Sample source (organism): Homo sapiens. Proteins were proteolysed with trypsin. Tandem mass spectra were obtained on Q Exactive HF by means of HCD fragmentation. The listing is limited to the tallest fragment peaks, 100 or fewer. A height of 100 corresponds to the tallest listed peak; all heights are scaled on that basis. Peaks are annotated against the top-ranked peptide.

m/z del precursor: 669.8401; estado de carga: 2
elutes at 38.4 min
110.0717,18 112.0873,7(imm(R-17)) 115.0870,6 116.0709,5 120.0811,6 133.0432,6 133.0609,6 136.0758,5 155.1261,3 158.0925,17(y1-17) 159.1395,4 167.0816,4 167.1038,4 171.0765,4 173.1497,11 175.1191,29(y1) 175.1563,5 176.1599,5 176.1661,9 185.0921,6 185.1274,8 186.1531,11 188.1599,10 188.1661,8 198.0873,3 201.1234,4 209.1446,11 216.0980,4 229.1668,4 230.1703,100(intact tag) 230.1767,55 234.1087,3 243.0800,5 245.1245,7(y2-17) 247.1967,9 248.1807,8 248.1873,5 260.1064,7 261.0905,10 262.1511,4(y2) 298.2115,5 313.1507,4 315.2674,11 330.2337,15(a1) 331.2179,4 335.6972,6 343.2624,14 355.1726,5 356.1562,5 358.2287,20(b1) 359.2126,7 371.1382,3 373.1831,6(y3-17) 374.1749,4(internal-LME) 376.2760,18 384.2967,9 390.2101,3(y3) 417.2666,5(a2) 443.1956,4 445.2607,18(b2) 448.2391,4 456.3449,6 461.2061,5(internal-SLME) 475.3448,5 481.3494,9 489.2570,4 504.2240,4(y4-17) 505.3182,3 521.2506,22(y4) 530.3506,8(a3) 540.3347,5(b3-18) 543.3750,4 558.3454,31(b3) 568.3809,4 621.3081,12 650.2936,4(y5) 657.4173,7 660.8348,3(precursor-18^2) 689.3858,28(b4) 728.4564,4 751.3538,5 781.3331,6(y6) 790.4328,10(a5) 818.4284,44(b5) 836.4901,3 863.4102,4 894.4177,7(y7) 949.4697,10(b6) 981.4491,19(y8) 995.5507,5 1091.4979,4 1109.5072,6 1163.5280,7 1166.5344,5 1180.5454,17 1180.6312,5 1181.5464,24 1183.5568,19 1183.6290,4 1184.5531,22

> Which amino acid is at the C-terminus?
R, arginine.

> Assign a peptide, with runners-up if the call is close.
1) [TMT6plex]-QSLMEMQSR	0.99

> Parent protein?
Optineurin (OPTN, Q96CV9), residues 512 to 520.

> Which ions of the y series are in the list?
y1, y2, y3, y4, y5, y6, y7 and y8.

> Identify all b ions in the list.
b1, b2, b3, b4, b5 and b6.